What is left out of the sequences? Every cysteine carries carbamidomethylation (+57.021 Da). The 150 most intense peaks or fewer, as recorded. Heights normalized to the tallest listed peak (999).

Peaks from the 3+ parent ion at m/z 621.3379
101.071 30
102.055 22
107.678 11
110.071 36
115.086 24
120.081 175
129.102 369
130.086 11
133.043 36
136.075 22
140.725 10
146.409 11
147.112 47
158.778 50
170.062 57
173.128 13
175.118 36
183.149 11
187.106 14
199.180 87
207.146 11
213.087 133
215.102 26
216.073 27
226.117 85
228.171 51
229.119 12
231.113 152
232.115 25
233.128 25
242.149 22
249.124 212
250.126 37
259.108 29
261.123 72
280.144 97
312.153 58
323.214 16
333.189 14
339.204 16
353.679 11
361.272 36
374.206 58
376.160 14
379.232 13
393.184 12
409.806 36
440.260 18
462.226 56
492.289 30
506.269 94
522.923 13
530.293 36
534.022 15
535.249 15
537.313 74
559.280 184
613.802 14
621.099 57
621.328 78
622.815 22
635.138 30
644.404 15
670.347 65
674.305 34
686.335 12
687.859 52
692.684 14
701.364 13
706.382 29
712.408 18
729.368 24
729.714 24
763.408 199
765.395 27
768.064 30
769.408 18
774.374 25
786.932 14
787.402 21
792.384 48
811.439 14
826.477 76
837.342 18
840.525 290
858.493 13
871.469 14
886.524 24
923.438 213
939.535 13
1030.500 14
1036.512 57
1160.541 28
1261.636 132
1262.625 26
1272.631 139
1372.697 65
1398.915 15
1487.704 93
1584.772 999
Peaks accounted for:
y1 175.118
y2 393.184
y3 506.269
y5 706.382
y6 763.408
y7 923.438
y7(2+) 462.226
y8 1036.512
y10 1261.636
y11(2+) 687.859
y12(2+) 769.408
b2 228.171
b7 826.477
y2-17 376.160
b12-17(2+) 670.347
imm. Q 101.071
imm. C(cam) 133.043
imm. Y 136.075
Match: VKPYLPQICGTVLW(diox)R
Confidence: high
Calculated mass: 1860.9920 Da; Precursor error: -0.1 ppm; Explained intensity: 20%; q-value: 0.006; From protein: Splicing factor 3B subunit 1 (SF3B1, O75533); Location: 925-939; Stretches of unproven order: V1-K2, P6-Q7, T11-V12

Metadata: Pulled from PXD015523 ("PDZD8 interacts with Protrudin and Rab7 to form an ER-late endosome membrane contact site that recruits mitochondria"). Biological source: Homo sapiens. Conditions of this sample: strain: HCT116; material: cells; treatment: DSP crosslinking; extract: immunoprecipitation, on-bead tryptic digest. Protease used: trypsin. Recorded on Q Exactive Plus. Charge deconvolution was applied to those fragments whose charge was readable.